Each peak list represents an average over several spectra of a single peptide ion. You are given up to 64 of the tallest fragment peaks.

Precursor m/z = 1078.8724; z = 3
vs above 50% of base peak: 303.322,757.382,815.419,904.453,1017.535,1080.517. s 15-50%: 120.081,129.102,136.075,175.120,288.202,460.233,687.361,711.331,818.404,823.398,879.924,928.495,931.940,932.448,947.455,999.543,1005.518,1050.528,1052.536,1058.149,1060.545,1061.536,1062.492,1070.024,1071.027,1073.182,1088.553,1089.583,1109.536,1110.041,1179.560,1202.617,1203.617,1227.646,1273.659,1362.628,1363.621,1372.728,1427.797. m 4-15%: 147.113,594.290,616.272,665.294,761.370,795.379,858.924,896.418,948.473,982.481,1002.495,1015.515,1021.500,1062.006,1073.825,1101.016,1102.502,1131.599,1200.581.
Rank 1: LHDVETQNLEGNALEQAVANAIFPQEDLR (secure, 99%)
PTMs: none
Calculated mass: 3233.5953 Da
Intensity explained: 47%
Cleavages seen: 15 of 28
Order not shown by the fragments: L1-E5, T6-Q7, N8-L9, G11-A13, L14-Q16, P24-D27
Fragment annotation: y6 757.382 | y7 904.453 | y8 1017.535 | y11 1273.659 | b21^2 isotope 1110.041 | b17^2 isotope 932.448 | y10 isotope 1203.617 | y10 1202.617 | y8-H2O 999.543 | y1 175.120 | precursor-NH3^3 1073.182 | b13^2 711.331 | y2 288.202 | b17^2 931.940 | y9 1088.553 | b21^2 1109.536 | F immonium 120.081 | b9 1050.528 | y12 1372.728 | b7 823.398 | b10 1179.560 | b21-NH3^2 1101.016 | b16^2 896.418 | b5 594.290

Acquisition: The sample material stems from Escherichia coli. Fragmentation mode: HCD.